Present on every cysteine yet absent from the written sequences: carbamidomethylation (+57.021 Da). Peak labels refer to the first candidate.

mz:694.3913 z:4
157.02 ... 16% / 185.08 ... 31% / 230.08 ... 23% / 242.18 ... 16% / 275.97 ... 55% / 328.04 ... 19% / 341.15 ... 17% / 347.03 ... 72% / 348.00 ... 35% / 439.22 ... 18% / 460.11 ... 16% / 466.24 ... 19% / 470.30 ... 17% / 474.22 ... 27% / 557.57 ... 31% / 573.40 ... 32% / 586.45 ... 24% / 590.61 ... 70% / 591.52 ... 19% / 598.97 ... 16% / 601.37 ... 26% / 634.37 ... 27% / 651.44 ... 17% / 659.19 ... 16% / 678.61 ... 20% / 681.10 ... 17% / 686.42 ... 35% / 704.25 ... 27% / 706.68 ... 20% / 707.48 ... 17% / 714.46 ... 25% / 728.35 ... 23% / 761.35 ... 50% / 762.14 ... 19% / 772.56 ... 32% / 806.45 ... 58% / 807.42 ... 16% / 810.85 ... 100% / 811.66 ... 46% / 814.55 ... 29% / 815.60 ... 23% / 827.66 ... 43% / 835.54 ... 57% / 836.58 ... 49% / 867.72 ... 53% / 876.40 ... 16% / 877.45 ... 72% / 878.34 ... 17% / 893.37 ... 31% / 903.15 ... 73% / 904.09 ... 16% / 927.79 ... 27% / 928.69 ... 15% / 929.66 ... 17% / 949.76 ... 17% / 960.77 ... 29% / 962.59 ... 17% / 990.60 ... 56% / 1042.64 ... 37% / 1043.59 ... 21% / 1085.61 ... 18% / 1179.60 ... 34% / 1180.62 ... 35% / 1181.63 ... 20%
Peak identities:
651.44  y(6)
835.54  y(8)
1085.61  y(10)
772.56  y(14)^2+
893.37  y(16)^2+
949.76  y(17)^2+
1042.64  y(19)^2+
466.24  b(3)
634.37  b(5)
806.45  b(7)
877.45  b(8)
439.22  b(8)^2+
990.60  b(9)
807.42  b(7) iso1
878.34  b(8) iso1
Interpretation: R[+10.0083]WLPAGDALLQMITIHLPSPVTAQK[+8.0142]
Assignment confidence: 99%
Theoretical neutral mass: 2773.5432 Da
Mass error: -2.6 ppm
Cleavages seen: 10 of 24
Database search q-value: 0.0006
Protein: Elongation factor 2 (EEF2, P13639)
Protein positions: 342-366
Species: Homo sapiens
Observed mass: 2773.536 Da

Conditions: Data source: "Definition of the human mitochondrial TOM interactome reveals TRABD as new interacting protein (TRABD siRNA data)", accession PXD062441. This sample is of Homo sapiens origin. Protease used: trypsin. Instrument and fragmentation method: Orbitrap Ascend, HCD. MS2 resolution: low (0.5 m/z tolerance).